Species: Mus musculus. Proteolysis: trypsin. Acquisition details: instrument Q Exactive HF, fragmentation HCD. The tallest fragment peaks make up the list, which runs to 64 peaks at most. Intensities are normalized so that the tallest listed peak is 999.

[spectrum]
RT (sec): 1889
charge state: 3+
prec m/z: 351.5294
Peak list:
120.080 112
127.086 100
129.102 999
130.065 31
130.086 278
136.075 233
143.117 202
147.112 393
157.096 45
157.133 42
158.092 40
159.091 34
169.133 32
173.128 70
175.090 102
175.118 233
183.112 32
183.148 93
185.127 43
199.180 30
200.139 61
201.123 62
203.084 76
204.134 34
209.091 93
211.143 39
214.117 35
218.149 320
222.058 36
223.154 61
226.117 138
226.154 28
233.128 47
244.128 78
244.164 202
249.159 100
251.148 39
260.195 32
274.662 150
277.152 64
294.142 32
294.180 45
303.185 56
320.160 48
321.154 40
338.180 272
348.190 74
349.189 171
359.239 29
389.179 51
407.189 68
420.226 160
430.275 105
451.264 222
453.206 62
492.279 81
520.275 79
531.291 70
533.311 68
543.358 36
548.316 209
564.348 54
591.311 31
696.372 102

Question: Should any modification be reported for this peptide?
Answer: Modifications to report: none.

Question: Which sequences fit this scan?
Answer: LDKYIAMAK
Probability: 0.99

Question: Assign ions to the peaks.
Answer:
* 129.10 = y1-H2O
* 130.09 = y1-NH3
* 136.08 = imm. Y
* 147.11 = y1
* 200.14 = y2-H2O
* 201.12 = a2
* 218.15 = y2
* 348.19 = int(YIA)
* 349.19 = y3
* 407.19 = int(DKY)
* 420.23 = y4
* 492.28 = a4
* 520.28 = b4
* 533.31 = y5
* 696.37 = y6

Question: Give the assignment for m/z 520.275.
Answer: m/z 520.275 is labelled b4, which refers to the first 4 residues (LDKY), charge 1+.

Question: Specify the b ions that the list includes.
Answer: b4.

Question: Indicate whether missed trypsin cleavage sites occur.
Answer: The chain stayed uncut after K3, which makes 1.

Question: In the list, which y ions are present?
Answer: y1, y2, y3, y4, y5 and y6.